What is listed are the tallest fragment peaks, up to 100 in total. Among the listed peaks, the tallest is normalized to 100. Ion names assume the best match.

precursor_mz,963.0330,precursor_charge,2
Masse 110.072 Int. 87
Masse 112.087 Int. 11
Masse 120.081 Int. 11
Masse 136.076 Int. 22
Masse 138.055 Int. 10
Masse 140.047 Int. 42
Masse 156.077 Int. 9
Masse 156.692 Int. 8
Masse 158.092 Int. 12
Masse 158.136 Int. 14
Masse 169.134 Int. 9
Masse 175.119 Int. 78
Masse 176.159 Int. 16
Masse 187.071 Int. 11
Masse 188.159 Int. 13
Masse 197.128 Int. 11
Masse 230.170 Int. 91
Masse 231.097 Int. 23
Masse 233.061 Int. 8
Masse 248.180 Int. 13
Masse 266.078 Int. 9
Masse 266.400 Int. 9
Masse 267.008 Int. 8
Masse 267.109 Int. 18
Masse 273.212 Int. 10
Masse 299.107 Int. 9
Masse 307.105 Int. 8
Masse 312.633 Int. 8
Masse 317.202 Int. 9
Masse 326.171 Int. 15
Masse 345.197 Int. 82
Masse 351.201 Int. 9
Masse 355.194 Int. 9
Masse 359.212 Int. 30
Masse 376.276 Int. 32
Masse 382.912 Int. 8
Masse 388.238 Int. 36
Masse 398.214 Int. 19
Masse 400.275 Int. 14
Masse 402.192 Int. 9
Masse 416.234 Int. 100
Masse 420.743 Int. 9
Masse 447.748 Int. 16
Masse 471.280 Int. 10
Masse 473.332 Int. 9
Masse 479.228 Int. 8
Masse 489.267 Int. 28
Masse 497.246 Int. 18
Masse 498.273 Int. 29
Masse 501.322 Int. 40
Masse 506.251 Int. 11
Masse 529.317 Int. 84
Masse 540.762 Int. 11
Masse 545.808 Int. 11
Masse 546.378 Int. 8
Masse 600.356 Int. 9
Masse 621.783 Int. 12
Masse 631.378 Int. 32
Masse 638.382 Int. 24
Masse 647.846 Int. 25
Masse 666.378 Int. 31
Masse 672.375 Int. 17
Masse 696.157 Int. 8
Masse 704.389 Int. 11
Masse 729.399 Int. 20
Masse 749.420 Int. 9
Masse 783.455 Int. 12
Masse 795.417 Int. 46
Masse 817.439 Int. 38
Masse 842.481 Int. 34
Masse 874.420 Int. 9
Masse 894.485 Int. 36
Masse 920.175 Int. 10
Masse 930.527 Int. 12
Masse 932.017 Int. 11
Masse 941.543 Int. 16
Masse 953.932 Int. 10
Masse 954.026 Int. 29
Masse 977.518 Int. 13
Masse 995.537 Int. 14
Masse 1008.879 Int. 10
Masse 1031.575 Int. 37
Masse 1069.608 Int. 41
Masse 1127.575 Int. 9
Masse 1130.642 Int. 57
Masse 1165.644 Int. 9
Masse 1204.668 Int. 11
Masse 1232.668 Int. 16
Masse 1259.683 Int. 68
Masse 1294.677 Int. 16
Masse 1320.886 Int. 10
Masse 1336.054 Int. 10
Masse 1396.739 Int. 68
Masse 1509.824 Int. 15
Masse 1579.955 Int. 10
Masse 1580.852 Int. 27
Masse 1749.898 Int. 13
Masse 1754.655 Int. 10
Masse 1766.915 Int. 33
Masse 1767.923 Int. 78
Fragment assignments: 110.072 [Imm-H], 112.087 [Imm-R-NH3], 158.092 [y1-NH3+], 175.119 [y1+], 187.071 [internal GE], 230.170 [tag ion], 231.097 [internal ET], 267.109 [internal HE], 317.202 [a1+], 345.197 [b1+], 388.238 [a2+], 416.234 [b2+], 489.267 [b7-H2O++], 498.273 [b7++], 501.322 [a3+], 529.317 [b3+], 545.808 [b8-H2O++], 631.378 [y5+], 638.382 [a4+], 647.846 [b10++], 666.378 [b4+], 704.389 [b11++], 795.417 [b5+], 817.439 [y7+], 894.485 [b6+], 930.527 [y8+], 954.026 [precursor-H2O++], 977.518 [b7-H2O+], 995.537 [b7+], 1031.575 [y9+], 1130.642 [y10+], 1165.644 [b9+], 1259.683 [y11+], 1294.677 [b10+], 1396.739 [y12+], 1509.824 [y13+], 1580.852 [y14+]
Match: [+229.1629]-DALHEVTIGELETIR
Conf.: 99%
Lower-ranked matches: n/a
Calculated mass: 1924.0468 Da | Error: +2.4 ppm | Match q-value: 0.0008 | Protein match: DnaJ homolog subfamily C member 11 (NEMVEDRAFT_v1g193264, A7ST81) | Protein positions: 531-545 | Protein's organism: Nematostella vectensis | Observed mass: 1924.051 Da | Residues whose order the peaks leave open: E12-I14

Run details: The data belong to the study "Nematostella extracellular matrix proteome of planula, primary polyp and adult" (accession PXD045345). Derived from Nematostella vectensis. The sample: material: decellularized mesoglea (extracellular matrix). For digestion, trypsin was used. MS used: Q Exactive.